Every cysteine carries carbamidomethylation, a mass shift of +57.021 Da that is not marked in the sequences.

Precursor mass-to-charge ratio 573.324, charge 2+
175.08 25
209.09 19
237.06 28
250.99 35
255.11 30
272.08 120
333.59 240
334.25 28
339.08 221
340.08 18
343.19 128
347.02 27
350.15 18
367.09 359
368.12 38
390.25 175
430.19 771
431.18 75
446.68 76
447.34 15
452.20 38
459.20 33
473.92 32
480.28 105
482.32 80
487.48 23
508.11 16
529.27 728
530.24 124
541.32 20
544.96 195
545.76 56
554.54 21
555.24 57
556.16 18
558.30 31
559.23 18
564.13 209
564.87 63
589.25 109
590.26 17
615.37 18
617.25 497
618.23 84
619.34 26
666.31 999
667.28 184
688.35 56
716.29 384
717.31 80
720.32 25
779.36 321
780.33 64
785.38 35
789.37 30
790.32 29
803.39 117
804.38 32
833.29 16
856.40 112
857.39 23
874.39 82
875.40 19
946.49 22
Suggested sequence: [Gln->pyro-Glu]-QAALLHVSAPR
ID confidence: 99%
Mods: cyclisation to pyroglutamate on the N-terminus
Theoretical neutral mass: 1144.6353 Da
Matched intensity: 88%
Peak assignments:
175.08 25 y(1)
209.09 19 ?
237.06 28 b(3)-17
250.99 35 ?
255.11 30 y(2)-17
272.08 120 y(2)
333.59 240 y(6)^2
334.25 28 ?
339.08 221 a(4)
340.08 18 ?
343.19 128 y(3)
347.02 27 ?
350.15 18 b(4)-17
367.09 359 b(4)
368.12 38 b(4) iso1
390.25 175 y(7)^2
430.19 771 y(4)
431.18 75 y(4) iso1
446.68 76 y(8)^2
447.34 15 ?
452.20 38 a(5)
459.20 33 ?
473.92 32 ?
480.28 105 b(5)
482.32 80 y(9)^2
487.48 23 ?
508.11 16 ?
529.27 728 y(5)
530.24 124 y(5) iso1
541.32 20 ?
544.96 195 ?
545.76 56 ?
554.54 21 ?
555.24 57 ?
556.16 18 ?
558.30 31 ?
559.23 18 ?
564.13 209 parent-18^2
564.87 63 ?
589.25 109 a(6)
590.26 17 ?
615.37 18 ?
617.25 497 b(6)
618.23 84 b(6) iso1
619.34 26 ?
666.31 999 y(6)
667.28 184 y(6) iso1
688.35 56 a(7)
716.29 384 b(7)
717.31 80 b(7) iso1
720.32 25 ?
779.36 321 y(7)
780.33 64 y(7) iso1
785.38 35 b(8)-18
789.37 30 ?
790.32 29 ?
803.39 117 b(8)
804.38 32 b(8) iso1
833.29 16 ?
856.40 112 b(9)-18
857.39 23 ?
874.39 82 b(9)
875.40 19 ?
946.49 22 y(9)-17

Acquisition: Experimental condition: run type: standard; material: synthetic tryptic peptide pool. Instrument = Orbitrap Fusion ETD; fragmentation = CID. Fragment masses are of low resolution, good to about 0.5 m/z. Material: synthetic peptides.